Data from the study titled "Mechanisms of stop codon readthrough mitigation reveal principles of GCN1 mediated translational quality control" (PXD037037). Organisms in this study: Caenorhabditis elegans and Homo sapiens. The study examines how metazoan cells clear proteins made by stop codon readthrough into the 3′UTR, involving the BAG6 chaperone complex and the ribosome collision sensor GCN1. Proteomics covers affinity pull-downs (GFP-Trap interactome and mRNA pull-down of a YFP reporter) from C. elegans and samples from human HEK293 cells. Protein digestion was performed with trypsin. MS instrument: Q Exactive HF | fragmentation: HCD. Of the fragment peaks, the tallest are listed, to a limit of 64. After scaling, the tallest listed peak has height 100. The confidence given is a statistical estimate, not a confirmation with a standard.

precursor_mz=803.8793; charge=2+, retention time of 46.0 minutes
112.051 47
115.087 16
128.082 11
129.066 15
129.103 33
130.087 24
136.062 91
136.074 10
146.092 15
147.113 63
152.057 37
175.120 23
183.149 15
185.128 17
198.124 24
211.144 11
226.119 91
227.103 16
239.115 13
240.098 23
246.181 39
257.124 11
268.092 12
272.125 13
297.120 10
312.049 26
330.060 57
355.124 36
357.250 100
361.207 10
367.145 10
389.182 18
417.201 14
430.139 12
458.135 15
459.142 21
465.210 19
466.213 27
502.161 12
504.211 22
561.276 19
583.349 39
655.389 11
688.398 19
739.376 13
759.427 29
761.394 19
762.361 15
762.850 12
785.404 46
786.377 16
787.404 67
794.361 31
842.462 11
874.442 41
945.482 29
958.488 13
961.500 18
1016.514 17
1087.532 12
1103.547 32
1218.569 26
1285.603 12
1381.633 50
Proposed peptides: {"PQYDSAASPGSSVAGGR": "high, 99%"}
Calculated monoisotopic mass: 1605.7383 Da
Precursor mass error: +3.6 ppm
Explained intensity: 27%
Bond coverage: 8 of 16
Source protein: HEAT repeat-containing protein 1 homolog (toe-1, Q23495)
Neutral mass: 1605.744 Da
Matched peaks:
136.074  imm. Y
175.120  y1
198.124  a2
226.119  b2
389.182  b3
504.211  b4
787.404  y9
874.442  y10
945.482  y11
1016.514  y12
1103.547  y13
1218.569  y14
1381.633  y15